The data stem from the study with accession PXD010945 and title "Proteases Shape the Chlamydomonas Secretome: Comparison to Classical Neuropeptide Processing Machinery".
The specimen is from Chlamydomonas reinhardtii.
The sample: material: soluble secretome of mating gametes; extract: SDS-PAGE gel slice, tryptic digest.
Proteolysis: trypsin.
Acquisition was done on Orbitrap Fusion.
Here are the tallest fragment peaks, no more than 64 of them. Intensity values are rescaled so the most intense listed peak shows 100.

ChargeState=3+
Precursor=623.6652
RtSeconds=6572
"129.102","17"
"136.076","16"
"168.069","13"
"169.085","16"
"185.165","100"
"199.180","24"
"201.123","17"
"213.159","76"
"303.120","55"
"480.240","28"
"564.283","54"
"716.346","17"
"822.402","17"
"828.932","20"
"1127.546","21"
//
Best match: VLIISTDPAHNLSDAFR [0.90]
Elemental formula: C83H133N23O26
Mass error: -2.9 ppm
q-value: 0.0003
Source protein: ATPase ARSA2 (ARSA2, A8IXB8)
Protein positions: 52-68
Labelled peaks: 185.165: a2, 201.123: int(IS), 213.159: b2, 480.240: y8^2+, 564.283: y10^2+, 822.402: y7, 828.932: y15^2+, 1127.546: y10